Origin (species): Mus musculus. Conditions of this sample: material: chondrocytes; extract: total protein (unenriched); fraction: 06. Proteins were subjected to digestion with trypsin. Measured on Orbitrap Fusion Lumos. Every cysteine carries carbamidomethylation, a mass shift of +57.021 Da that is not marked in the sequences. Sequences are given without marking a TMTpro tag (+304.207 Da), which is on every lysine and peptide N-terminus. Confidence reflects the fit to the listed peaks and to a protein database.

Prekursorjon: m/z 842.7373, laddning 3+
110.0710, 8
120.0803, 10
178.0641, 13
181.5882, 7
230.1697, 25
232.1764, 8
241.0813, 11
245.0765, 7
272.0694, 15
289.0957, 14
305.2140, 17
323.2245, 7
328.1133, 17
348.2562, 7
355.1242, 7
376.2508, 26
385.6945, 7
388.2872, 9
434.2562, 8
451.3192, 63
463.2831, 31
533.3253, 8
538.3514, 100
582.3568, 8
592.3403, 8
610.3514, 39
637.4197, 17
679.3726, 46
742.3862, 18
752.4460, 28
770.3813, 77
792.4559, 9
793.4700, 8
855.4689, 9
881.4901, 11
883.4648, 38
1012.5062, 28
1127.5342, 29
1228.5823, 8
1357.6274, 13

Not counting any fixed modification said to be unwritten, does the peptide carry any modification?
Negative.

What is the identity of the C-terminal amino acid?
Lysine, K.

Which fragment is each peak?
- 538.3514: y2
- 770.3813: b4
- 451.3192: y1
- 610.3514: b3
- 883.4648: b5
- 463.2831: b2
- 1127.5342: b7
- 752.4460: y4
- 1012.5062: b6
- 376.2508: b1
- 742.3862: a4
- 637.4197: y3
- 305.2140: tag ion
- 289.0957: int(CQ)
- 1357.6274: b9
- 881.4901: y5
- 120.0803: immonium F
- 855.4689: a5
- 582.3568: a3
- 592.3403: b3-H2O
- 1228.5823: b8
- 348.2562: a1
- 245.0765: int(ED)

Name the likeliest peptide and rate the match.
ASFCLEDTECQEDVSK
Certainty: firm, 99%
Other contenders: none

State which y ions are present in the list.
y1, y2, y3, y4 and y5.

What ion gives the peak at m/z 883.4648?
For m/z 883.4648, the assignment is b5: the first 5 residues (ASFCL), charge 1+.

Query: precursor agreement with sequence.
The computed m/z is 842.7376; the error is therefore -0.4 ppm.